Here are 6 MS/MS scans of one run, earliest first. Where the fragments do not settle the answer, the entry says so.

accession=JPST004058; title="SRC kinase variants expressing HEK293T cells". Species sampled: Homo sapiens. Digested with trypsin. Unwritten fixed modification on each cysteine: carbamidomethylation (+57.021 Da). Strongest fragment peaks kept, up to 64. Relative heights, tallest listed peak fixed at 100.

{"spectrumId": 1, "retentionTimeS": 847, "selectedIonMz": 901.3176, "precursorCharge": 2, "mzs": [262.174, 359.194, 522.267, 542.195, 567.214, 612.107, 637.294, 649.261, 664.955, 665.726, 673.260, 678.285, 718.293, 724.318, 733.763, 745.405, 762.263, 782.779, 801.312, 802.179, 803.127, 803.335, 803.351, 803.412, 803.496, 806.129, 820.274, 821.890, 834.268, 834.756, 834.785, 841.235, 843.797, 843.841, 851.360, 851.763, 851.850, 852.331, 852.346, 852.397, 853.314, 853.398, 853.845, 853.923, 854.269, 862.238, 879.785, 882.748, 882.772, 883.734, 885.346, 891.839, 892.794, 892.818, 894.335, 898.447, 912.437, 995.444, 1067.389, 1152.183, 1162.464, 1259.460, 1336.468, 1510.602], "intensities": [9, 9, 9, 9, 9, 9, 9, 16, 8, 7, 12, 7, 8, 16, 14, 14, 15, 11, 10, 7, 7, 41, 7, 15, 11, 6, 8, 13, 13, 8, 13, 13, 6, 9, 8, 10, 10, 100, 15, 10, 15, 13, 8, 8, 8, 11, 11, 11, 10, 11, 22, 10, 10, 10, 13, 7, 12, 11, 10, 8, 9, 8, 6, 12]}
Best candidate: DYGHS[+79.9663]S[+79.9663]SRDDYPSR (tentative, 50%); alternatively DYGHS[+79.9663]SS[+79.9663]RDDYPSR (speculative, 25%); alternatively DYGHSS[+79.9663]S[+79.9663]RDDYPSR (speculative, 15%)
Assigned peaks, taking the likeliest candidate: 522.27 is y4+, 637.29 is y5+, 995.44 is y8+, 1162.46 is y9+, 733.76 is y11++, 762.26 is y12++, 843.80 is y13++, 834.79 is y13-H2O++, 542.20 is b5-H3PO4+, 852.33 is precursor-H3PO4++, 892.79 is precursor-NH3++

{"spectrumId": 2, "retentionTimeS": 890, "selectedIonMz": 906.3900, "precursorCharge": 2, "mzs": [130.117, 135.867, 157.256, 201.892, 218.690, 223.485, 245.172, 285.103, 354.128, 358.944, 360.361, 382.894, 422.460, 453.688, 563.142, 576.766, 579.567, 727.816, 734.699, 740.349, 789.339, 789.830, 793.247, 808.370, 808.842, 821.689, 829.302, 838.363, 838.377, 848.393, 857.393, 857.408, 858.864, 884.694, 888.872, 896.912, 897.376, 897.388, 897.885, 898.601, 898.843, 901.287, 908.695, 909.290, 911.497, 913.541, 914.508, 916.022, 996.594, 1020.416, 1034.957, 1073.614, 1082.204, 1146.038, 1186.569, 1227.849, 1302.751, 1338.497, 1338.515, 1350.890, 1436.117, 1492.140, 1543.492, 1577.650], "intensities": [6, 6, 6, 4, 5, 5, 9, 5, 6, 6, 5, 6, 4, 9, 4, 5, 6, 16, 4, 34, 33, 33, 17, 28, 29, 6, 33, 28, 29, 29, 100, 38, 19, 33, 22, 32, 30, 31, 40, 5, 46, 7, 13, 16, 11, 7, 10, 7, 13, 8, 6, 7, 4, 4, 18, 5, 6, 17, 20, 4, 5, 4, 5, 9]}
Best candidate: HPSHS[+79.9663]TTPSGPGDEVAR (speculative, 35%); alternatively HPS[+79.9663]HSTTPSGPGDEVAR (speculative, 25%); alternatively something unlisted (tentative, 40%)
Assigned peaks, taking the likeliest candidate: 1186.57 is y12+, 1577.65 is y15+, 789.34 is y15++, 1338.52 is b13+, 740.35 is y15-H3PO4++, 857.41 is precursor-H3PO4++, 897.39 is precursor-H2O++, 897.89 is precursor-NH3++

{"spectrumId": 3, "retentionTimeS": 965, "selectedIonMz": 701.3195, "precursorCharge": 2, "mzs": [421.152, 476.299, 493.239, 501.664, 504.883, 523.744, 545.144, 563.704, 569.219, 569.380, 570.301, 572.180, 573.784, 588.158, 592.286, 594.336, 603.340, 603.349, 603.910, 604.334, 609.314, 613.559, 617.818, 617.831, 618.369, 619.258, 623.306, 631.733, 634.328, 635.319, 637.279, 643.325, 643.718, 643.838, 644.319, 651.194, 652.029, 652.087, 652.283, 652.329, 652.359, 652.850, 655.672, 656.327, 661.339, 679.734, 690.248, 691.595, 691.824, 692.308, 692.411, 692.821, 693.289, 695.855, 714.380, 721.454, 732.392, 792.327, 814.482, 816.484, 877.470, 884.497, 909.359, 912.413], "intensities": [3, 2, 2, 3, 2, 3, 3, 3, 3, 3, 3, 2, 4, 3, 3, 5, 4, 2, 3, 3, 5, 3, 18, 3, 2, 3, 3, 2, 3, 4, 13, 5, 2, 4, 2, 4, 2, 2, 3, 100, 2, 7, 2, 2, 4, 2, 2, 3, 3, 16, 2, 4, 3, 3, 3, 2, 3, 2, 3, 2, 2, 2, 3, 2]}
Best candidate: S[+79.9663]PRS[+79.9663]PLEATRK (good, 90%)
Mods: phosphorylation on S1 and phosphorylation on S4
Share of listed intensity explained: 47%
Stretches of unproven order: P2-R3, P5-L6, E7-K11
Assigned peaks: 604.33 is y5+, 814.48 is y7+, 617.82 is y10++, 421.15 is b3+, 588.16 is b4+, 609.31 is y10-NH3++, 619.26 is b10-H2O++, 652.33 is precursor-H3PO4++, 692.31 is precursor-H2O++

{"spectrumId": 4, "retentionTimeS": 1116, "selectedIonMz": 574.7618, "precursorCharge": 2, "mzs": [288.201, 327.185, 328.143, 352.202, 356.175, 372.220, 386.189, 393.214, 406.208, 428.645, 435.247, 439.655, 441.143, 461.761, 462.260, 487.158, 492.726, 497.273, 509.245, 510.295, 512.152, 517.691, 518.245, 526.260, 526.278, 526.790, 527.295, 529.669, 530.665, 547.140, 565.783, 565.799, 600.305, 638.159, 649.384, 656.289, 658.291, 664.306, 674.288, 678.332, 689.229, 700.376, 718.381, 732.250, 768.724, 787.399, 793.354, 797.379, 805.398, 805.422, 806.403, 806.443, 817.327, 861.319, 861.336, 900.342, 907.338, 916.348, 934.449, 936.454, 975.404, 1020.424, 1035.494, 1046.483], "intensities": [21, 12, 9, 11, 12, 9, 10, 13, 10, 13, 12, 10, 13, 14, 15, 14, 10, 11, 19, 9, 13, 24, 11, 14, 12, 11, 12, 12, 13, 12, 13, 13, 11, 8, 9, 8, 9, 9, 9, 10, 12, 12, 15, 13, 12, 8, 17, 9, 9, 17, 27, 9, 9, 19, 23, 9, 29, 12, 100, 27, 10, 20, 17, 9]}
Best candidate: KIY[+79.9663]CTDLR (good, 90%)
Mods: phosphorylation on Y3
Share of listed intensity explained: 11%
Stretches of unproven order: C4-D6, L7-R8
Assigned peaks: 288.20 is y2+, 664.31 is y5+, 907.34 is y6+, 1020.42 is y7+, 861.32 is b6+

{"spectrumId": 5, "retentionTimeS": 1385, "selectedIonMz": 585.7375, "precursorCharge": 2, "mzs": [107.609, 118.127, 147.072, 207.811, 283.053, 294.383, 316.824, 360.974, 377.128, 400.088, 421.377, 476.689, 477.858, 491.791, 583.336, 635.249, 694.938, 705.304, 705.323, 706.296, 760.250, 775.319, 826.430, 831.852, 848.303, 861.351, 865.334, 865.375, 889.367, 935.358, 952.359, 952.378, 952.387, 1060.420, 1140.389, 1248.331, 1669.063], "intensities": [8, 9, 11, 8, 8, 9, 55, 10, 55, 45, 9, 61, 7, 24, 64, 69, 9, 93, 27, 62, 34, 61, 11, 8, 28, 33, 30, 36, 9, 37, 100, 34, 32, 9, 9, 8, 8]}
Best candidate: AFSCSSY[+79.9663]IR (good, 90%)
Mods: phosphorylation on Y7
Share of listed intensity explained: 28%
Stretches of unproven order: A1-F2, S5-R9
Assigned peaks: 705.30 is y5+, 865.33 is y6+, 952.36 is y7+, 476.69 is y7++, 848.30 is y6-NH3+

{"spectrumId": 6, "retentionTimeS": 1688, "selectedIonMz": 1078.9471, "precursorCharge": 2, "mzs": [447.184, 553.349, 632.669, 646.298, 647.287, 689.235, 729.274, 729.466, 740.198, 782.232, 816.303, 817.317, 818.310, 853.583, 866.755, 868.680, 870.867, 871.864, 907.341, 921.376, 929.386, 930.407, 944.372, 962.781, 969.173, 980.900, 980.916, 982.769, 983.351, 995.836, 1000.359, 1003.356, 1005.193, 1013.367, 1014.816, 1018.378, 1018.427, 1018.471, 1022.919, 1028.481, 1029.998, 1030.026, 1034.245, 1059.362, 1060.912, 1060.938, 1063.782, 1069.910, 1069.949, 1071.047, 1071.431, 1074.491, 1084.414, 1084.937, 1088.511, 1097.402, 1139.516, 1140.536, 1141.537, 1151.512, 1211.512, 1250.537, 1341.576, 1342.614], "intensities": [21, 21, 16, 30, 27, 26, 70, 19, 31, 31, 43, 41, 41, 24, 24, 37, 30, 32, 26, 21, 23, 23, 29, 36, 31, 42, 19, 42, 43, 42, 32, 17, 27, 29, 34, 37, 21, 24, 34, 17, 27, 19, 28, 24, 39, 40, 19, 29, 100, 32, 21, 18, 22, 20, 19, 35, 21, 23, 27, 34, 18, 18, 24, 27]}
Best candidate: LSDTTEY[+79.9663]QPILSSY[+79.9663]SHR (good, 85%); alternatively something unlisted (speculative, 15%)
Mods: phosphorylation on Y7 and phosphorylation on Y14
Share of listed intensity explained: 25%
Stretches of unproven order: L1-D3, T5-E6, Y7-Q8, P9-I10, S13-R17
Assigned peaks: 729.27 is y5+, 816.30 is y6+, 929.39 is y7+, 1139.52 is y9+, 870.87 is y13++, 921.38 is y14++, 647.29 is b6+, 1018.38 is b8+, 1341.58 is b11+, 1250.54 is y10-NH3+, 1000.36 is b8-H2O+, 1097.40 is b9-H2O+, 1069.95 is precursor-H2O++